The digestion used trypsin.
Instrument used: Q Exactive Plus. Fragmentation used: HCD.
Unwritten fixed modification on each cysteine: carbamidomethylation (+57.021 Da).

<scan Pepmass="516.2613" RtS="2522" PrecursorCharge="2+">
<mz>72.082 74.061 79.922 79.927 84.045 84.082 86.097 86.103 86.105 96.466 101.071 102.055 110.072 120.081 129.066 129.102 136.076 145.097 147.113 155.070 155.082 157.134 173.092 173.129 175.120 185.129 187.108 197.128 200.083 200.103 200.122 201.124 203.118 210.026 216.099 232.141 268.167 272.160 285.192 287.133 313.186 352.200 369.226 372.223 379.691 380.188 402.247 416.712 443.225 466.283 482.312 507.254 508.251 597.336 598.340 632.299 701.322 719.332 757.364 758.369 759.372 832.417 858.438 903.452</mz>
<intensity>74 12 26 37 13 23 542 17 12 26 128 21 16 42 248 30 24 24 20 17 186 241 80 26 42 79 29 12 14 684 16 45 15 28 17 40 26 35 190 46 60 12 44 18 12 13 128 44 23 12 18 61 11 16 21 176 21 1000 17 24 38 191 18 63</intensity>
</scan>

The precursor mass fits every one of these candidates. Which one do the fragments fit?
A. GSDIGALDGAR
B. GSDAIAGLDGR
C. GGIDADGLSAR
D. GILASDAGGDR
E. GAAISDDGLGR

Final answer: E, GAAISDDGLGR. Tally of matched b and y ions: 1 for A, 2 for B, 1 for C, 1 for D and 11 for E.

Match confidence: 0.99
Peaks accounted for: imm L/I (86.097), a2 (101.071), b2 (129.066), internal-AI-CO (157.134), internal-IS-CO (173.129), y1 (175.120), internal-AI (185.129), b3 (200.103), internal-IS (201.124), y2 (232.141), a4 (285.192), b4 (313.186), y4 (402.247), y8^2+ (416.712), y9-H2O^2+ (443.225), p-H2O^2+ (507.254), y6 (632.299), y7-H2O (701.322), y7 (719.332), y8 (832.417), y9 (903.452)
Looks chimeric with: TAVCDIPPR (2+, m/z 514.76): b2 (173.092), b3 (272.160), y3 (369.226), y4 (482.312), y5 (597.336), y6 (757.364)